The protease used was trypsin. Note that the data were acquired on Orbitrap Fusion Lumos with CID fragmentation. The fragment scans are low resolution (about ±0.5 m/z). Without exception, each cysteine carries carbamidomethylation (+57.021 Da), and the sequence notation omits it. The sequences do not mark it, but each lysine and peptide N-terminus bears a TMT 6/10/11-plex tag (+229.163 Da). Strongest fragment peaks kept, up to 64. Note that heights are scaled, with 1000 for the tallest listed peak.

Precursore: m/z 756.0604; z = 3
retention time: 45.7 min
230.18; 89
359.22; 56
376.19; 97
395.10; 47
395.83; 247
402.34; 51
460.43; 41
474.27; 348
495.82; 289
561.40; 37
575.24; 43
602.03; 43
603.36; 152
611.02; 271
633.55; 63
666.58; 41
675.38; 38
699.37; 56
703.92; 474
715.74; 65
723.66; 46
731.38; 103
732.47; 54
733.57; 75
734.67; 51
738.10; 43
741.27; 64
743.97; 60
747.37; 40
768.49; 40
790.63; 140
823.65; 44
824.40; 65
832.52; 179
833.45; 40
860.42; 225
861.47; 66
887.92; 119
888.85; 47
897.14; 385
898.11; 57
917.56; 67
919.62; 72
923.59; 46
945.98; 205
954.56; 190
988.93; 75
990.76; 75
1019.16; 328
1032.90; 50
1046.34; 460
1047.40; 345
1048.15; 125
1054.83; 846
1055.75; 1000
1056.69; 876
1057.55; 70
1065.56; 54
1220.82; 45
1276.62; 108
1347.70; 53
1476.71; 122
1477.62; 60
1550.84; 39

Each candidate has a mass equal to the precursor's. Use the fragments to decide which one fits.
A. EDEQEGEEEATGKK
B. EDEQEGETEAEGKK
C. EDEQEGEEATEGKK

The answer is B. A count of matched b and y ions gives 21 for A, 27 for B and 24 for C.

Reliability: near certain
Fragment matches: {"y9²⁺": 703.92, "b7": 1046.34, "y12²⁺": 897.14, "b2": 474.27, "b7 13C": 1047.40, "y5²⁺": 495.82, "y7²⁺": 611.02, "y3²⁺": 395.83, "b5": 860.42, "y13²⁺": 954.56, "y11²⁺": 832.52, "b3": 603.36, "y3": 790.63, "b11": 1476.71, "y12-H2O²⁺": 887.92, "b9": 1276.62, "b4": 731.38, "y1": 376.19, "y5": 990.76, "y2": 733.57, "y4": 919.62, "b6": 917.56, "b5 13C": 861.47, "b11 13C": 1477.62, "b1": 359.22, "b4 13C": 732.47, "b10": 1347.70, "y7": 1220.82, "y11-H2O²⁺": 823.65, "y7-H2O²⁺": 602.03, "a3": 575.24, "y4²⁺": 460.43, "y8-H2O²⁺": 666.58, "y10²⁺": 768.49, "y8²⁺": 675.38}